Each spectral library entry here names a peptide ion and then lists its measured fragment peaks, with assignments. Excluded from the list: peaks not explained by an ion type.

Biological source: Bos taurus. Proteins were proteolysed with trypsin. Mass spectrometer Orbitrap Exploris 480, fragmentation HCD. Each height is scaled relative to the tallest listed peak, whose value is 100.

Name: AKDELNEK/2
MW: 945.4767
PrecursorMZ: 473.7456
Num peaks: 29
129.1020 100 y1-18
130.0862 6 y1-17
147.1127 11 y1
183.1125 4 b2-17
200.1392 12 b2
217.0817 1 internal-DE-28
226.0817 1 internal-NE-18
228.1341 11 internal-LN
244.0926 3 internal-NE
244.1285 1 internal-KD
245.0766 6 internal-DE
258.1445 4 y2-18
276.1552 5 y2
315.1657 3 b3
357.1761 2 internal-ELN
358.1600 3 internal-DEL
373.1710 4 y3-17
390.1979 9 y3
429.7137 7 y7-17(2+)
438.2267 10 y7(2+)
465.2340 1 p-17(2+)
486.2566 2 y4-17
503.2819 7 y4
614.3085 2 y5-18
632.3247 8 y5
729.3408 2 y6-18
730.3279 3 y6-17
747.3516 45 y6
875.4454 2 y7
Probability: 0.99